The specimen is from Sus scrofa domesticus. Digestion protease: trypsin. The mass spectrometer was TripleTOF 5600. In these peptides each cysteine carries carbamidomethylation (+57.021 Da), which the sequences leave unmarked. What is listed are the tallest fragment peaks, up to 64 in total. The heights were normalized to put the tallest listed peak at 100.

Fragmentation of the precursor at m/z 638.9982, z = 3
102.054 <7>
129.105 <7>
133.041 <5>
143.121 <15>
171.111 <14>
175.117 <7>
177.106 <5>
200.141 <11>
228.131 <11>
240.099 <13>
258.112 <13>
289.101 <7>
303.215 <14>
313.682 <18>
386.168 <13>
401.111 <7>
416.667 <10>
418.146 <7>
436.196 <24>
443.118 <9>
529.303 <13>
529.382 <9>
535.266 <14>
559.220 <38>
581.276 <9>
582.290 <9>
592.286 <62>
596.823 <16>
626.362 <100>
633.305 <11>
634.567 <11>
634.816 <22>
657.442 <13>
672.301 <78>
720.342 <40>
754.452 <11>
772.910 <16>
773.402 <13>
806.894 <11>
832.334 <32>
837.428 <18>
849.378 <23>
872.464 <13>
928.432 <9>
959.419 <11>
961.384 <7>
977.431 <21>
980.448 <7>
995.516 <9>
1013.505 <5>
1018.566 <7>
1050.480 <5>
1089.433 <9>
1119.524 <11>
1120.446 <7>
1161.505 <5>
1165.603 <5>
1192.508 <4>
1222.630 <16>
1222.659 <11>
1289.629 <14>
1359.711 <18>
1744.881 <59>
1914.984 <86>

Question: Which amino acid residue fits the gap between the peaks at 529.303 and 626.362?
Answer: Observed 97.059, residue mass 97.053, matched to proline (P).

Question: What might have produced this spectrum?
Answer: AVAENAHGFTYKPPEKR (very high, 99%)

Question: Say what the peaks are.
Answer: 102.054: immonium E; 143.121: a2; 171.111: b2; 175.117: y1; 303.215: y2; 313.682: y5++; 386.168: internal-AENA; 529.303: y4; 581.276: b11++; 626.362: y5; 754.452: y6; 772.910: y13++; 806.894: b15++; 837.428: y14++; 980.448: b10-H2O; 1018.566: y8; 1222.659: y10; 1289.629: b12; 1359.711: y11; 1744.881: y15; 1914.984: precursor

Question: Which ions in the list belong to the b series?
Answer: b2, b11, b12 and b15.